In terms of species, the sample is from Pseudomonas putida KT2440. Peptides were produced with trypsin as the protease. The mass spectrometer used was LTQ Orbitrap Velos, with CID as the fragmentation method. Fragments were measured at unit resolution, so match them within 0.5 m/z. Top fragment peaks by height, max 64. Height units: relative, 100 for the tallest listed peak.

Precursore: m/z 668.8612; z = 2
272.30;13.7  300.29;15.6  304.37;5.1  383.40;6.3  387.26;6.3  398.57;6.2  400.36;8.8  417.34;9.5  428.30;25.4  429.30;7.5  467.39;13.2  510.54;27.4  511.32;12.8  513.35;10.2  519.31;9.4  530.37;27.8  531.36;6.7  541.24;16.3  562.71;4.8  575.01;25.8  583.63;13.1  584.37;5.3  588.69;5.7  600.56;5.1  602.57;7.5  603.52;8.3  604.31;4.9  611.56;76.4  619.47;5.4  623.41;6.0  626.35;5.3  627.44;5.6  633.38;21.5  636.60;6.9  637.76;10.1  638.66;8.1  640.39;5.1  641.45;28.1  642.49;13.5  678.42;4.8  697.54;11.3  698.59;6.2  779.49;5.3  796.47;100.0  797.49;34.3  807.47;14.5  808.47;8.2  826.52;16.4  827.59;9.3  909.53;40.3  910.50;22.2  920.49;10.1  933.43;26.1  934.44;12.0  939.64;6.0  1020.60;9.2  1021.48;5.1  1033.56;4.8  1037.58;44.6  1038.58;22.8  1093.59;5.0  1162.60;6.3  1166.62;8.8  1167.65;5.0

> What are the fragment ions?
[(417.34, "y3 +LER"), (530.37, "y4 +L"), (796.47, "y6 +HE"), (909.53, "y7 +L"), (1037.58, "y8 +Q"), (519.31, "y8++"), (1166.62, "y9 +E"), (300.29, "b2 +[+57.0215]-LE"), (428.30, "b3 +Q"), (541.24, "b4 +L"), (678.42, "b5 +H"), (807.47, "b6 +E"), (920.49, "b7 +L"), (1033.56, "b8 +L"), (1162.60, "b9 +E"), (1020.60, "y8-NH3"), (575.01, "y9-H2O++"), (272.30, "a2"), (400.36, "a3 or y3-NH3"), (513.35, "a4 or y4-NH3"), (429.30, "b3 M+1"), (531.36, "y4 M+1"), (797.49, "y6 M+1"), (808.47, "b6 M+1"), (910.50, "y7 M+1"), (1021.48, "y8-NH3 M+1"), (1038.58, "y8 M+1"), (1167.65, "y9 M+1")]

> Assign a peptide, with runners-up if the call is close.
[+57.0215]-LEQLHELLER
Conf.: highly likely

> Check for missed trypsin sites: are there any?
Missed cleavages: none.

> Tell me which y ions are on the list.
y3, y4, y6, y7, y8 and y9.